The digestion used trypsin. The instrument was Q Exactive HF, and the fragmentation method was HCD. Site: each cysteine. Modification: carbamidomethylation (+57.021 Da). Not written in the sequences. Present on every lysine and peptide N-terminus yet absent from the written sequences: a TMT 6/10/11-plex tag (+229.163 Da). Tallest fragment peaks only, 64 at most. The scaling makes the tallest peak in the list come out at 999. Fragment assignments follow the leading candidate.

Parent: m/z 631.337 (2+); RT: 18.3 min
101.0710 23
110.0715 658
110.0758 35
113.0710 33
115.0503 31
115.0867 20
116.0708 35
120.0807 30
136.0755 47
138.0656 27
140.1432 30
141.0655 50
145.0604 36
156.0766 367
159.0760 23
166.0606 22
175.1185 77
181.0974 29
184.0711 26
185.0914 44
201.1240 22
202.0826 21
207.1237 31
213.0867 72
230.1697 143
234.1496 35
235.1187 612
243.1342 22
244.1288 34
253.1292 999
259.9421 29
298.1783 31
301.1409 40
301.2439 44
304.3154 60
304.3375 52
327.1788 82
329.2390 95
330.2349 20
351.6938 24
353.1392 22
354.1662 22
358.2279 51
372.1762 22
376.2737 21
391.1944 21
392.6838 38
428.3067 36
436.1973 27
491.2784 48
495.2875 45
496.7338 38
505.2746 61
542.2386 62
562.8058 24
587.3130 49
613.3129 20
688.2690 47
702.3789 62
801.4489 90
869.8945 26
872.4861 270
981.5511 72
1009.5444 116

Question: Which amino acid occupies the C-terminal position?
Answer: Residue: histidine (H).

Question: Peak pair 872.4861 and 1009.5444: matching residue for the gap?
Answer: The separation is 137.0583, consistent with histidine (H) at residue mass 137.0589.

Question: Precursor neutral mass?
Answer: Evaluating 2 × (m/z − 1.00728) gives 1260.659 Da.

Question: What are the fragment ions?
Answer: 156.0766 y1 +H, 253.1292 y2 +P, 329.2390 b1 +V, 428.3067 b2 +V, 702.3789 b5 +GGC, 801.4489 b6 +V, 872.4861 b7 +A, 1009.5444 b8 +H, 505.2746 b8^2+, 138.0656 y1-H2O, 235.1187 y2-H2O, 372.1762 y3-H2O, 301.2439 a1, 981.5511 a8, 115.0503 internal GG, 110.0715 imm. H, 230.1697 tag ion

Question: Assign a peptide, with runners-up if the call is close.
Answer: VVGGCVAHPH
Conf.: 99%
Other contenders: none

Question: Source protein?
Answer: Plasminogen (PLG, P00747), residues 581 to 590.

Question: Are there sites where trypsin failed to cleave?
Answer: None present.

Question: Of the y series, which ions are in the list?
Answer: y1 and y2.

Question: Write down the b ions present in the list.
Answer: b1, b2, b5, b6, b7 and b8.